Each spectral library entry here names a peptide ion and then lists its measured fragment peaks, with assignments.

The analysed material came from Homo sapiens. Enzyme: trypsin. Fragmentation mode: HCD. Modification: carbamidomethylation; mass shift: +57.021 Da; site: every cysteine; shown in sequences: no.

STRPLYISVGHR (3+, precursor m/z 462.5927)
<pre>
{110.069, 3} imm H
{112.085, 1} imm R-NH3
{114.100, 1}
{136.073, 24} imm Y
{136.084, 3}
{156.589, 3} y2^2
{157.105, 1}
{158.089, 2}
{159.110, 11}
{167.089, 2}
{175.116, 23} y1
{175.132, 2}
{183.146, 5}
{185.100, 3} y3^2
{187.104, 2}
{195.084, 7}
{201.120, 2}
{211.140, 4}
{234.637, 4} y4^2
{249.159, 4}
{252.145, 2}
{255.159, 1}
{264.168, 5}
{264.666, 2}
{274.130, 3}
{278.150, 3} y5^2
{294.156, 2} int. VGH
{295.146, 2} y2-NH3
{309.166, 2}
{312.176, 5} y2
{334.162, 4}
{336.690, 2}
{345.187, 12} b3
{345.699, 13}
{352.172, 4} y3-NH3
{353.185, 2}
{359.696, 4} b6^2
{369.198, 49} y3
{374.202, 2}
{381.187, 3} int. SVGH
{402.243, 3}
{416.233, 2} b7^2
{451.241, 2} y4-NH3
{459.750, 1} b8^2
{468.267, 25} y4
{495.262, 2}
{508.247, 2}
{520.262, 2}
{527.330, 11}
{537.288, 5} y5-H2O
{538.276, 5} y5-NH3
{554.335, 1}
{555.301, 100} y5
{621.337, 2}
{650.370, 2} y6-H2O
{668.382, 13} y6
{690.392, 29} a6
{718.387, 70} b6
{787.412, 2}
{803.476, 6} a7
{831.466, 7} b7
{890.518, 2}
{900.491, 7} b8-H2O
{918.501, 5} b8
</pre>
Assignment confidence: high

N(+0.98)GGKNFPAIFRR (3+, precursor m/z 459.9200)
<pre>
{110.071, 3}
{120.081, 33} imm F
{129.102, 47}
{133.085, 3}
{136.075, 25}
{145.061, 3} a2
{145.096, 3}
{147.112, 3}
{149.044, 8}
{167.055, 16}
{173.055, 8} b2
{175.118, 23} y1
{186.123, 12} int. GK
{193.096, 7}
{221.084, 9}
{225.042, 19}
{234.122, 10}
{239.094, 21}
{241.067, 13}
{249.121, 4}
{251.148, 3}
{281.050, 3}
{295.102, 8}
{299.061, 21}
{299.137, 12}
{313.111, 3}
{317.216, 3}
{369.120, 7}
{371.720, 4} y6-NH3^2
{377.881, 3}
{380.234, 31} y6^2
{383.557, 10} y9^3
{402.565, 10} y10^3
{415.900, 9}
{421.574, 55} y11^3
{435.268, 8}
{448.238, 9}
{448.565, 6}
{453.767, 32} y7^2
{453.911, 24} parent-H2O^3
{454.239, 45} parent-NH3^3
{478.286, 7} y3
{502.276, 10} y8-NH3^2
{510.789, 100} y8^2
{550.298, 2}
{568.818, 2}
{569.312, 2}
{574.345, 8} y4-NH3
{574.833, 11} y9^2
{586.389, 4}
{593.331, 13}
{594.316, 3}
{603.350, 24} y10^2
{619.278, 6} b6
{631.862, 15} y11^2
{632.356, 14}
{637.333, 3}
{645.386, 3} y5-NH3
{662.411, 3} y5
{699.472, 3}
{742.432, 9} y6-NH3
{756.390, 4}
{759.458, 3} y6
{787.370, 2} b8
</pre>
Assignment confidence: fairly high

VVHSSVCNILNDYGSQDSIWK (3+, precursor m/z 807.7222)
<pre>
{101.071, 16} imm Q
{110.072, 21} imm H
{120.081, 25}
{129.102, 33} y1-H2O
{130.086, 16} y1-NH3
{133.043, 19} imm C(cam)
{136.076, 43} imm Y
{141.102, 19}
{147.113, 36} y1
{159.091, 20} imm W
{175.119, 15}
{187.144, 28}
{199.180, 42} int. IL-CO
{200.139, 14} int. NI-CO
{215.139, 32}
{217.134, 11}
{227.175, 44} int. IL
{228.134, 18} int. NI
{230.077, 11} int. ND
{243.133, 16}
{244.166, 15}
{272.175, 15}
{300.174, 13}
{333.192, 44} y2
{336.204, 11} b3
{343.159, 19} int. LND
{343.199, 12}
{373.188, 16}
{415.203, 17}
{442.207, 23} b8^2
{476.241, 17}
{484.754, 13}
{492.255, 11} b5-H2O
{498.750, 23} b9^2
{533.309, 20} y4
{549.306, 12}
{591.326, 18} b6-H2O
{609.337, 24} b6
{648.336, 14} y5
{657.368, 24}
{657.866, 54}
{678.360, 12}
{769.363, 28} b7
{776.391, 11} y6
{855.410, 10} a8
{863.422, 25} y7
{883.409, 100} b8
{893.398, 35}
{894.390, 17}
{920.448, 80} y8
{996.492, 69} b9
{1000.415, 21}
{1026.497, 12}
{1083.512, 32} y9
{1109.574, 13} b10
{1147.478, 25}
{1198.539, 21} y10
{1276.520, 17}
{1295.553, 11} y11-NH3
{1312.578, 37} y11
{1313.562, 21}
{1314.749, 16}
{1389.606, 14}
{1425.670, 14} y12
</pre>
Assignment confidence: high

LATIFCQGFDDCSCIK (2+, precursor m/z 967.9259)
<pre>
{101.071, 8} imm Q
{120.081, 21} imm F
{129.102, 15} y1-H2O
{130.086, 11} y1-NH3
{133.043, 12} imm C(cam)
{136.076, 7}
{147.113, 22} y1
{157.133, 12} a2
{165.102, 11}
{169.133, 8}
{173.092, 9} int. AT
{175.119, 6}
{185.128, 44} b2
{187.144, 36} int. TI-CO
{197.128, 5} int. TI-H2O
{215.139, 18} int. TI
{233.164, 9} int. IF-CO
{240.169, 6}
{241.154, 12}
{242.150, 10}
{244.165, 13}
{260.197, 9} y2
{261.159, 15} int. IF
{268.165, 100} b3-H2O
{284.160, 16}
{286.176, 95} b3
{289.096, 13} int. CQ
{308.105, 22} int. FC
{310.177, 5}
{353.254, 29}
{355.197, 29}
{362.208, 7} int. TIF
{371.265, 17} a4
{381.249, 36} b4-H2O
{388.222, 7}
{399.260, 11} b4
{415.233, 18}
{420.227, 15} y3
{421.188, 5} int. IFC
{426.235, 26}
{433.245, 13} int. ATIF
{436.165, 9} int. FCQ
{497.273, 14}
{500.325, 5}
{507.260, 20} y4
{518.335, 5}
{528.319, 11} b5-H2O
{554.293, 14}
{575.261, 5}
{667.289, 36} y5
{686.750, 7} y11-NH3^2
{688.350, 6} b6-H2O
{695.259, 7} y11^2
{782.315, 33} y6
{897.342, 36} y7
{1044.409, 23} y8
{1101.433, 87} y9
{1123.595, 14}
{1211.487, 9} y10-H2O
{1212.468, 46} y10-NH3
{1229.489, 17} y10
{1372.494, 10} y11-NH3
{1389.521, 48} y11
{1536.591, 49} y12
</pre>
Assignment confidence: high